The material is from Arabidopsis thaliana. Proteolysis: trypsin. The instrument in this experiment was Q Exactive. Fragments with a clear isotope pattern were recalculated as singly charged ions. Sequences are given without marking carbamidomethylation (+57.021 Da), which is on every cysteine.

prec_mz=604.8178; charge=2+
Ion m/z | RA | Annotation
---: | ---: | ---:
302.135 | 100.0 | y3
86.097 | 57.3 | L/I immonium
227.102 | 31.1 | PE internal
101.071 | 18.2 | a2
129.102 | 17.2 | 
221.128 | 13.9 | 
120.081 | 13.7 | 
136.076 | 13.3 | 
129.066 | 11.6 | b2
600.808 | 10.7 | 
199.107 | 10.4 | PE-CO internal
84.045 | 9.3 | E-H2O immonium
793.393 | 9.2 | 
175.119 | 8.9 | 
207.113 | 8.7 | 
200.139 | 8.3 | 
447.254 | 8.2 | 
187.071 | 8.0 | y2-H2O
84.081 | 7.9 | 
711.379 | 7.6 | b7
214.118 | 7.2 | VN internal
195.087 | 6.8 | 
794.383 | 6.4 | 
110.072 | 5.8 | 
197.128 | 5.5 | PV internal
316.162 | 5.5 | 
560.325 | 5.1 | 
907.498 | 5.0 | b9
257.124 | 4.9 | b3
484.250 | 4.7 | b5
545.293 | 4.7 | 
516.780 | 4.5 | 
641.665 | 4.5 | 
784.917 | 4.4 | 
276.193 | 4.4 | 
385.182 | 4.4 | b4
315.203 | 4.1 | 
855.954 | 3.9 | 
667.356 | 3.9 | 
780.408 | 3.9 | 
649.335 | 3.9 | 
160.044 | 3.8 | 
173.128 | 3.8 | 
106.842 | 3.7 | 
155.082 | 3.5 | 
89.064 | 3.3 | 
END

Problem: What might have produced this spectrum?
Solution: {"GAQQVNLPVPEG": "99%"}

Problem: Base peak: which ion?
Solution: Ion y3 is the peak at m/z 302.135: the last 3 residues (PEG), charge 1+.

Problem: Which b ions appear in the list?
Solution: b2, b3, b4, b5, b7 and b9.

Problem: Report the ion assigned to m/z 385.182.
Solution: The peak at m/z 385.182 comes from b4, that is, the first 4 residues (GAQQ), charge 1+.